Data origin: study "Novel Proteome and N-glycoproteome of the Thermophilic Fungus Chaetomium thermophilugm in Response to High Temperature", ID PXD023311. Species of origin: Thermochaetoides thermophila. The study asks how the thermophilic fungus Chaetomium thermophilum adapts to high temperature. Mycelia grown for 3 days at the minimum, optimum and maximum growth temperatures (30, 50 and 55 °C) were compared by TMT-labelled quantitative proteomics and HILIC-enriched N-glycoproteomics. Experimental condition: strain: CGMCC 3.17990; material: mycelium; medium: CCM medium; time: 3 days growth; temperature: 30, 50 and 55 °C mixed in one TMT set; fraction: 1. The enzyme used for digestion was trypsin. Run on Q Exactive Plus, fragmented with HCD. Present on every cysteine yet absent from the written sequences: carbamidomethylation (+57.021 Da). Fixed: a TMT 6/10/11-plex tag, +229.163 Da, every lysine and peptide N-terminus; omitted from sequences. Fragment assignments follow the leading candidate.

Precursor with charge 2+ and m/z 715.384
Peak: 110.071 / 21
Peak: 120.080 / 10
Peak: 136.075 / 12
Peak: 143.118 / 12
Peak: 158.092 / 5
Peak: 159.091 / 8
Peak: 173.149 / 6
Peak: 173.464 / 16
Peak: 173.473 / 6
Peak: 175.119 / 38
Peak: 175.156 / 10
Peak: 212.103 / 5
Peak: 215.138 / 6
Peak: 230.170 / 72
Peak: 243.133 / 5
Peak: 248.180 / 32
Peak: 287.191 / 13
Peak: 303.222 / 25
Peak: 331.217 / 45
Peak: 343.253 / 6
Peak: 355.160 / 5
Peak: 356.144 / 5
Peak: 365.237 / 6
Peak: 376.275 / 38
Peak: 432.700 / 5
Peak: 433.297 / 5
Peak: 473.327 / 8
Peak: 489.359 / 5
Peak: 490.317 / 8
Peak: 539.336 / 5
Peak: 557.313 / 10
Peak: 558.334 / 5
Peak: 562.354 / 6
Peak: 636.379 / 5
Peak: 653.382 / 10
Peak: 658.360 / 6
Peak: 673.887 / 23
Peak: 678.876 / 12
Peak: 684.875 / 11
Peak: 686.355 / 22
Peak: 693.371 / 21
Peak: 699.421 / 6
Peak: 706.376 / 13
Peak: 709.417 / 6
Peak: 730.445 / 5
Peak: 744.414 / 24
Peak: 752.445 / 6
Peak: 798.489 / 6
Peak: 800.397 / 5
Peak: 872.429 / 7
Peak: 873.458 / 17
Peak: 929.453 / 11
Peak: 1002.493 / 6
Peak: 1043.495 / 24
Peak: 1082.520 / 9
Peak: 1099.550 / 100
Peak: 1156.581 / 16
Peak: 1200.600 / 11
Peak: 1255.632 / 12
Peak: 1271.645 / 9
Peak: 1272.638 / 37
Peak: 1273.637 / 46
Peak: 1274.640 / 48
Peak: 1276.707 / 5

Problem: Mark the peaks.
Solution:
- y1 +R, 175.119
- y5, 558.334
- y6 +W, 744.414
- y7 +E, 873.458
- y8 +E, 1002.493
- y9 +P, 1099.550
- b1 +T, 331.217
- b3 +PE, 557.313
- b4 +E, 686.355
- b5 +W, 872.429
- b6 +G, 929.453
- b7 +N, 1043.495
- b8 +L, 1156.581
- y1-17, 158.092
- y9-17, 1082.520
- a1, 303.222
- a4, 658.360
- precursor-18^2, 706.376
- int. PEE, 356.144
- W immonium, 159.091
- intact tag, 230.170

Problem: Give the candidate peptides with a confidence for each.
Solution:
  TPEEWGNLVR, 99%